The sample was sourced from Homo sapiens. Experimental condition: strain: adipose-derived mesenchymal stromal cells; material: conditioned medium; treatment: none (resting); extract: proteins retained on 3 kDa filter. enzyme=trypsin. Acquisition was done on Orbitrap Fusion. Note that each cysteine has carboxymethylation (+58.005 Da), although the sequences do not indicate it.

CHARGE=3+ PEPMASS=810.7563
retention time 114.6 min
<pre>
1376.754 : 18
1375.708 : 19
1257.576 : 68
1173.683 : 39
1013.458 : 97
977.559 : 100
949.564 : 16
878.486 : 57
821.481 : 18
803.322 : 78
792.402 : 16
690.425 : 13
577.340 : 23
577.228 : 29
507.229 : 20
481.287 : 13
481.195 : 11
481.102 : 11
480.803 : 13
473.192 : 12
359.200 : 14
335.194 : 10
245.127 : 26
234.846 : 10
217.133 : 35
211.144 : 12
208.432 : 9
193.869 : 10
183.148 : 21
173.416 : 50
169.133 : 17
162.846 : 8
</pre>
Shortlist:
- AVVHGILMGVPVPFPIPEPDGCK, fairly confident
Mods: only the fixed ones
Monoisotopic mass: 2429.2487 Da
Precursor error: -0.7 ppm
Explained intensity: 73%
Backbone bonds with an ion: 9 of 22
Source protein: NPC intracellular cholesterol transporter 2 (NPC2, P61916)
Location: 72-94
Protein's organism: Homo sapiens
Neutral mass: 2429.247 Da
Ion assignments: 183.148: PI-CO internal, 211.144: PI internal, 217.133: PF-CO internal, 245.127: PF internal, 507.229: y_9++, 577.228: y_5, 577.340: b_6, 690.425: b_7, 803.322: y_7, 821.481: b_8, 878.486: b_9, 949.564: a_10, 977.559: b_10, 1013.458: y_9, 1173.683: b_12, 1257.576: y_11